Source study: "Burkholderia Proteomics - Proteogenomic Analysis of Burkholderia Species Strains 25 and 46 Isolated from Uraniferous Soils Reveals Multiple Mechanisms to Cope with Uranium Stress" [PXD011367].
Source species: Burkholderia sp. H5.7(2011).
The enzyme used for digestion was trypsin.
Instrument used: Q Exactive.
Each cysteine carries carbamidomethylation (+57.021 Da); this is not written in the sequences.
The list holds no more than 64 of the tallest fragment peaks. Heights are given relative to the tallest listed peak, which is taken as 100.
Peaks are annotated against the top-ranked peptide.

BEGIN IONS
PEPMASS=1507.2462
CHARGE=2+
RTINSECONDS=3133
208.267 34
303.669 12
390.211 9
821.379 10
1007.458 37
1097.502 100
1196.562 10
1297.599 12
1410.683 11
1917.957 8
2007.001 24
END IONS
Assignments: 390.211 -> y3 +SQR, 1097.502 -> y9, 1196.562 -> y10 +V, 1297.599 -> y11 +T, 1410.683 -> y12 +I, 2007.001 -> y18, 1007.458 -> b9
Proposed sequence: KTAEDYLGEPVTEAVITVPAYFNDSQR
Assignment confidence: low, 60%
Precursor neutral mass: 3012.478 Da